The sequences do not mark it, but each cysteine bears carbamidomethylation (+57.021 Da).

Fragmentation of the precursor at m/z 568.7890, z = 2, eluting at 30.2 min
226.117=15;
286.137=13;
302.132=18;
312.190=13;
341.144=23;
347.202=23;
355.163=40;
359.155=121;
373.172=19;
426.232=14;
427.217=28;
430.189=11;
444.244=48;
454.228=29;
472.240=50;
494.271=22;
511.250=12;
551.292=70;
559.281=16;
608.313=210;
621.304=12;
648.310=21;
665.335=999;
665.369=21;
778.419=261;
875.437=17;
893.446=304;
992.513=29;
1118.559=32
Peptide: GSVDLGGGFTAR
Certainty: 0.99
Also possible: nothing close
Modified residues: none
Elemental formula: C48H77N15O17
Precursor mass error: +1.1 ppm
Matched intensity: 92%
Bonds covered: 8 of 11
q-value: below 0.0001
Source protein: TonB-dependent outer membrane channel HutA (hutA, A0A0H3CA06)
Protein positions: 588-599
Taxon: Caulobacter vibrioides
Identified fragments: b(3)-H2O at 226.117, DLG internal at 286.137, SVD internal at 302.132, b(4)-H2O at 341.144, y(3) at 347.202, b(4) at 359.155, a(5) at 444.244, b(5)-H2O at 454.228, b(5) at 472.240, y(4) at 494.271, b(6)-H2O at 511.250, y(5) at 551.292, y(6) at 608.313, y(7)-NH3 at 648.310, y(7) at 665.335, y(8) at 778.419, y(9)-H2O at 875.437, y(9) at 893.446, y(10) at 992.513

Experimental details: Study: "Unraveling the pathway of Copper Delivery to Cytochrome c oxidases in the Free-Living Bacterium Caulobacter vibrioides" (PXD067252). Source organism: Caulobacter vibrioides NA1000. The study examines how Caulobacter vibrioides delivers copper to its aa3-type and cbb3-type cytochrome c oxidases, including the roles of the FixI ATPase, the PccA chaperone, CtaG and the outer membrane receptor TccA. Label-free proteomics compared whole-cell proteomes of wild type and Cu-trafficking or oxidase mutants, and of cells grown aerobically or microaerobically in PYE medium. Sample details: strain: NA1000; material: whole cells. The protease here was trypsin. MS instrument: timsTOF Pro.